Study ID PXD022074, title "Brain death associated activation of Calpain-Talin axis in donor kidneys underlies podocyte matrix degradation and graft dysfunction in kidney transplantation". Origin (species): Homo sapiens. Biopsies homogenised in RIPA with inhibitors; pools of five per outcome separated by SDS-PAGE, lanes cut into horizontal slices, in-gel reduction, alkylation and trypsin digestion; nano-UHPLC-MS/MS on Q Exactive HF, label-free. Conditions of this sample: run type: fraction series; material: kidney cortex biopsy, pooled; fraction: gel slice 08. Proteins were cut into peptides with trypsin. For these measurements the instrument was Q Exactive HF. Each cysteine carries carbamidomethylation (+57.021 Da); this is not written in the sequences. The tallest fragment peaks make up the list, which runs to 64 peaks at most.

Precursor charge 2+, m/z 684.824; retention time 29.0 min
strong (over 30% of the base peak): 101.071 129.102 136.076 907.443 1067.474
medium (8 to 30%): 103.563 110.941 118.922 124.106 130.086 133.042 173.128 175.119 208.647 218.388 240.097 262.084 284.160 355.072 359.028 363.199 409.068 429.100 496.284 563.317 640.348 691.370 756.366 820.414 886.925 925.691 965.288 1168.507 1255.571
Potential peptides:
1) ISTCSEQSLSTR | 0.99
Modifications: only the fixed ones
Theoretical neutral mass: 1367.6351 Da
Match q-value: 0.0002
Observed mass: 1367.633 Da
Residues whose order the peaks leave open: S8-L9, S10-T11
Fragment annotation: y8 907.44 | y9 1067.47 | immonium Q 101.07 | y11 1255.57 | a2 173.13 | y5 563.32 | y10 1168.51 | b3-H2O 284.16 | y6 691.37 | y7 820.41 | internal TC 262.08 | y1 175.12 | y3 363.20 | immonium C(cam) 133.04